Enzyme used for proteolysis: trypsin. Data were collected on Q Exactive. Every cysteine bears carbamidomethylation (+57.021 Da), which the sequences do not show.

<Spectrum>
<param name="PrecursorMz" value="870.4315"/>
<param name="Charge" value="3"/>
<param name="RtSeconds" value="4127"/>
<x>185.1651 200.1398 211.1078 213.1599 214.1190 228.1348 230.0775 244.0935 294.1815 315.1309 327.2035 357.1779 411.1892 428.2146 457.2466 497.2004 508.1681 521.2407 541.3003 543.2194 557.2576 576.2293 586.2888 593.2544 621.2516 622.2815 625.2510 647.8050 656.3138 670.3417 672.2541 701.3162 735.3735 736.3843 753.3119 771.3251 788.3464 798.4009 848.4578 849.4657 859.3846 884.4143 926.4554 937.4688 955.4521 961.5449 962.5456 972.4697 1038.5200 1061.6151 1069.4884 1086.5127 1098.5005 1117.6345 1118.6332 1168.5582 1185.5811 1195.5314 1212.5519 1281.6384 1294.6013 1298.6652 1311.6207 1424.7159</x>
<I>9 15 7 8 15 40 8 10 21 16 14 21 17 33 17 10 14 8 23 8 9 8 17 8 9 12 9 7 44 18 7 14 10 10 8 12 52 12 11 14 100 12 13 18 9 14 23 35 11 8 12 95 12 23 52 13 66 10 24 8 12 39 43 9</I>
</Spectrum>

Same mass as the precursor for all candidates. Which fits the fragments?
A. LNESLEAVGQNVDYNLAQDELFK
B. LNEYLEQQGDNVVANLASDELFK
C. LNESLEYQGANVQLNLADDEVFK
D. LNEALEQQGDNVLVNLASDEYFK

Candidate D, LNEALEQQGDNVLVNLASDEYFK. Matched b and y fragment ions: 3 for A, 3 for B, 3 for C and 21 for D.

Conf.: 99%
Fragment annotation:
- 185.1651: int. VL-CO
- 200.1398: a2
- 211.1078: b2-NH3
- 213.1599: int. VL
- 214.1190: int. NV
- 228.1348: b2
- 230.0775: int. DN
- 244.0935: int. NE
- 294.1815: y2
- 315.1309: int. NEA
- 327.2035: int. NVL
- 357.1779: b3
- 411.1892: b4-NH3
- 428.2146: b4
- 457.2466: y3
- 541.3003: b5
- 586.2888: y4
- 670.3417: b6
- 701.3162: y5
- 771.3251: y6-NH3
- 788.3464: y6
- 798.4009: b7
- 859.3846: y7
- 926.4554: b8
- 972.4697: y8
- 1069.4884: y9-NH3
- 1086.5127: y9
- 1098.5005: b10
- 1168.5582: y10-NH3
- 1185.5811: y10
- 1195.5314: b11-NH3
- 1212.5519: b11
- 1281.6384: y11-NH3
- 1294.6013: b12-NH3
- 1298.6652: y11
- 1311.6207: b12
- 1424.7159: b13
Probably mixed in: YDDNIGVIILTGMGEK, charge 2, m/z 869.44; its peaks: b4 508.1681, y5 521.2407, b5 621.2516, y6 622.2815, y7 735.3735, y8 848.4578, y9 961.5449, y11 1117.6345